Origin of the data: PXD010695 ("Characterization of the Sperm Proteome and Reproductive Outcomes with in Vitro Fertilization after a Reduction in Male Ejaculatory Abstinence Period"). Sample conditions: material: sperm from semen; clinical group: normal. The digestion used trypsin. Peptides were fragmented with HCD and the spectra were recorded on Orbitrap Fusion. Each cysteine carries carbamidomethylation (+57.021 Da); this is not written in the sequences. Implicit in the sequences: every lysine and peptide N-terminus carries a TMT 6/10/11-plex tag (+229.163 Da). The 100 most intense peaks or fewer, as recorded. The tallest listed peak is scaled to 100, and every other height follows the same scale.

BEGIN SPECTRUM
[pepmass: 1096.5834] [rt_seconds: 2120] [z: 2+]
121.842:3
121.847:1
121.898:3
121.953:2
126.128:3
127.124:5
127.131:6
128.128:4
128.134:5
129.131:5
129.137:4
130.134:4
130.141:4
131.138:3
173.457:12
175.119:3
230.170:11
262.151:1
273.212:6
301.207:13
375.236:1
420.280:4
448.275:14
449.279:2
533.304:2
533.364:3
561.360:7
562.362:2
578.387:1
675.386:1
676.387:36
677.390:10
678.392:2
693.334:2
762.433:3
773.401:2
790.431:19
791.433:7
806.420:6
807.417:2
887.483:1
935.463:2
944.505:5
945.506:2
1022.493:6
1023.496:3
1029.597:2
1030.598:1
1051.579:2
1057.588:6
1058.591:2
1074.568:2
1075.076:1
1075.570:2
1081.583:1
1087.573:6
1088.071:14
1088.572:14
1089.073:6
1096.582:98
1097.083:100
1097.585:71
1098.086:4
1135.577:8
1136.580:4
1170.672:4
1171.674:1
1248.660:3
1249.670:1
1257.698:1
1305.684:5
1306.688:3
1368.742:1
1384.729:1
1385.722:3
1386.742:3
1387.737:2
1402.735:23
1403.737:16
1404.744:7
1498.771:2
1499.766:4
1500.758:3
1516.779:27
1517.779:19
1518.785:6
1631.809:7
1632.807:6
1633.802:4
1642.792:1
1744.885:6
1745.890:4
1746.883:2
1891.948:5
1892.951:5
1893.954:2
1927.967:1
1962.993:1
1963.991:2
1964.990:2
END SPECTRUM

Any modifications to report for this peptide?
No, none to report.

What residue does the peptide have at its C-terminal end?
Arginine (R).

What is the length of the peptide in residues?
18 residues.

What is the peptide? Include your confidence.
AFLDNPGILSELCGTLSR (almost certain)

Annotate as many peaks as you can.
1097.083 (precursor^2+ iso1); 1096.582 (precursor^2+); 1097.585 (precursor^2+ iso2); 676.387 (b4); 1516.779 (y14); 1402.735 (y13); 790.431 (b5); 1517.779 (y14 iso1); 1403.737 (y13 iso1); 448.275 (b2); 1088.572 (precursor-17^2+ iso1); 1088.071 (precursor-17^2+); 301.207 (b1); 230.170 (cleaved tag); 677.390 (b4 iso1); 1135.577 (y10); 1631.809 (y15); 561.360 (b3); 791.433 (b5 iso1); 1404.744 (y13 iso2); 1022.493 (y9); 1057.588 (b8); 1632.807 (y15 iso1); 806.420 (y7); 1518.785 (y14 iso2); 127.131 (tag reporter); 273.212 (a1); 1744.885 (y16); 1089.073 (precursor-17^2+ iso2); 1087.573 (precursor-18^2+); 129.131 (tag reporter); 1892.951 (y17 iso1); 128.134 (tag reporter); 1305.684 (y12); 944.505 (b7); 127.124 (tag reporter); 1891.948 (y17); 128.128 (tag reporter); 130.134 (tag reporter); 129.137 (tag reporter); 1098.086 (precursor^2+ iso3); 1136.580 (y10 iso1); 1745.890 (y16 iso1); 1633.802 (y15 iso2); 420.280 (a2); 1170.672 (b9); 130.141 (tag reporter); 131.138 (tag reporter); 1386.742 (b11); 126.128 (tag reporter); 1306.688 (y12 iso1); 762.433 (a5); 175.119 (y1); 533.364 (a3); 1023.496 (y9 iso1); 1248.660 (y11); 1058.591 (b8 iso1); 1387.737 (b11 iso1); 449.279 (b2 iso1); 807.417 (y7 iso1); 1029.597 (a8); 533.304 (y5); 1746.883 (y16 iso2); 935.463 (y8); 1893.954 (y17 iso2); 945.506 (b7 iso1); 693.334 (y6); 1498.771 (y14-18); 678.392 (b4 iso2); 562.362 (b3 iso1); 773.401 (b5-17); 887.483 (b6); 1171.674 (b9 iso1); 1257.698 (b10); 375.236 (y3); 262.151 (y2); 1030.598 (a8 iso1); 1384.729 (y13-18); 1249.670 (y11 iso1); 1368.742 (b11-18)